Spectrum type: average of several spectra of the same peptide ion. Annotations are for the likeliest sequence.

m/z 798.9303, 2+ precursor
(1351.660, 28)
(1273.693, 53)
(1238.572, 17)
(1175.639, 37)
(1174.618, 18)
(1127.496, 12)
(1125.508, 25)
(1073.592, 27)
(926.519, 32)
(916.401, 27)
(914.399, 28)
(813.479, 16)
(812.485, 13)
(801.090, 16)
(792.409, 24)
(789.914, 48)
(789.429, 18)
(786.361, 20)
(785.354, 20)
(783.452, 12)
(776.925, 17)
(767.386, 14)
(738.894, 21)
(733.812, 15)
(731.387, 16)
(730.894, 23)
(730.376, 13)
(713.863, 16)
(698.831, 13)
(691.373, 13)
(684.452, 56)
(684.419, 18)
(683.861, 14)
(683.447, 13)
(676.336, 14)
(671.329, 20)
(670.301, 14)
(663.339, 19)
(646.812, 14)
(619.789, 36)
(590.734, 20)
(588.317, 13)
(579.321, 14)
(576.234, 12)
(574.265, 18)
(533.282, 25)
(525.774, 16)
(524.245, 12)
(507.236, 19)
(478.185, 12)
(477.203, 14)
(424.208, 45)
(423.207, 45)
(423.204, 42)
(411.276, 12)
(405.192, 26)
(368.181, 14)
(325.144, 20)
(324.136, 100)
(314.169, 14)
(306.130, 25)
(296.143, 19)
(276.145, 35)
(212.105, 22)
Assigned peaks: y6 (683.447) | y7 +E (812.485) | y8 +N (926.519) | y9 +F (1073.592) | y10 +T (1174.618) | y11 +V (1273.693) | y12++ +W (730.376) | b2 +HW (324.136) | b3 +V (423.207) | b4 +T (524.245) | b5 +F (671.329) | b6 +N (785.354) | b7 +E (914.399) | b9 +PN (1125.508) | b10 +L (1238.572) | b10++ (619.789) | b11 +I (1351.660) | b11++ (676.336) | y10-NH3++ (579.321) | b2-H2O (306.130) | b3-H2O (405.192) | b6-H2O (767.386) | a2 (296.143) | p-H2O++ (789.914) | b2 13C (325.144) | b6 13C (786.361)
Candidate peptides:
- HWVTFNEPNLIVK | 0.99
Modified residues: none
Calculated monoisotopic mass: 1595.8460 Da
Cleavages seen: 10 of 12
Residues the ladder does not order: P8-N9, V12-K13

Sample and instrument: Sample origin: Zea mays. The method of fragmentation was CID.